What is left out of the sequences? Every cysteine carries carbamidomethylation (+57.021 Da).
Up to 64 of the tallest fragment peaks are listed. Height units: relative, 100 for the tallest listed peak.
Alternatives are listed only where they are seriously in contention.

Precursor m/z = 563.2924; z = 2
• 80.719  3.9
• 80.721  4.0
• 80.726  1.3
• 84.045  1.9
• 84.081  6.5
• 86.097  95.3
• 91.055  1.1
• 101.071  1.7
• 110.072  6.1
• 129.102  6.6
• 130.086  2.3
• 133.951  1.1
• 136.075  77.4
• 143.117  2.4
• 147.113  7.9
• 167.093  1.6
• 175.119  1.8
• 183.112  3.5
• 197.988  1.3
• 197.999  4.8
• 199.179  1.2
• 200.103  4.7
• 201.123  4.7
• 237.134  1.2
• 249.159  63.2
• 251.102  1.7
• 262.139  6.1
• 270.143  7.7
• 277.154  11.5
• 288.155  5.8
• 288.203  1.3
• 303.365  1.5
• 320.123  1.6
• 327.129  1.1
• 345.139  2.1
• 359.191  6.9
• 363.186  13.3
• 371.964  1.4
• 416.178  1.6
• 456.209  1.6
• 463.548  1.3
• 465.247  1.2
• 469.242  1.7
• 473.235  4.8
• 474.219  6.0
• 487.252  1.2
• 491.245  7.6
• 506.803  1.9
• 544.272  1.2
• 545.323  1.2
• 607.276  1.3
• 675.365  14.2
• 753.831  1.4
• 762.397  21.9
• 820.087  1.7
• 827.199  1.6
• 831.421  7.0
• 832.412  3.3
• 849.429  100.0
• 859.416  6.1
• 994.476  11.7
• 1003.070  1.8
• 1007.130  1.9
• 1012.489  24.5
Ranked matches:
1. IYSSLAQTDK	0.99
PTMs: none
Molecular formula: C49H80N12O18
Theoretical neutral mass: 1124.5714 Da
Explained intensity: 89%
Bonds covered: 8 of 9
Neutral mass: 1124.570 Da
Order not fixed by the main ion series: L5-A6
Peak identities:
* 84.045 = immonium Q-17
* 84.081 = immonium K-17
* 86.097 = immonium L/I
* 101.071 = immonium Q
* 129.102 = y1-18
* 130.086 = y1-17
* 136.075 = immonium Y
* 147.113 = y1
* 183.112 = SL-18 internal
* 200.103 = AQ internal
* 201.123 = SL internal
* 249.159 = a2
* 251.102 = YS internal
* 262.139 = y2
* 270.143 = SSL-18 internal
* 277.154 = b2
* 288.155 = SSL internal
* 327.129 = QTD-18 internal
* 345.139 = QTD internal
* 359.191 = SSLA internal
* 363.186 = y3
* 416.178 = AQTD internal
* 473.235 = y4-18
* 474.219 = y4-17
* 491.245 = y4
* 544.272 = y5-18
* 675.365 = y6
* 762.397 = y7
* 831.421 = y8-18
* 849.429 = y8
* 994.476 = y9-18
* 1012.489 = y9

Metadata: The sample was sourced from Schistosoma mansoni. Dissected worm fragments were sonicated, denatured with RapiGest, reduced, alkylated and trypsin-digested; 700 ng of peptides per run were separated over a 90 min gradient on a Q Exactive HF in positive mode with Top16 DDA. Proteolytic enzyme: trypsin. Instrument of acquisition: Q Exactive HF.